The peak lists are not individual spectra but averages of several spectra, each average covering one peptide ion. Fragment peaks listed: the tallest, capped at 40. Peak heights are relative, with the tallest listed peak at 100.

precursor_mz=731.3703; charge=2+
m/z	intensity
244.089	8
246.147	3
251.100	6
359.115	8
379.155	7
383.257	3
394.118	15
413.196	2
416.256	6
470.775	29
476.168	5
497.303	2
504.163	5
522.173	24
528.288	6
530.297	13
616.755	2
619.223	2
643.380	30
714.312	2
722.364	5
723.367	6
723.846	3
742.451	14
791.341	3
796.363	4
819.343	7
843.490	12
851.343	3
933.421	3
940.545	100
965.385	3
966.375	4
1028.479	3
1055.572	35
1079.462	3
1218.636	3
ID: GADYDPTVLNAVAR
Confidence: confident
Modified residues: none
Molecular formula: C63H100N18O22
Monoisotopic mass: 1460.7260 Da
Intensity explained: 83%
Bonds covered: 9 of 13
Interpreted peaks: 940.545 y9 | 1055.572 y10 | 643.380 y6 | 470.775 y9^2 | 522.173 b5 | 394.118 internal DYD | 742.451 y7 | 530.297 y5 | 843.490 y8 | 244.089 b3 | 819.343 b8 | 528.288 y10^2 | 416.256 y4 | 722.364 prec-H2O^2 | 504.163 b5-H2O | 1218.636 y11 | 791.341 a8 | 246.147 y2 | 619.223 b6 | 413.196 internal DPTV

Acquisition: Biological source: Zea mays. The spectra were recorded with CID fragmentation.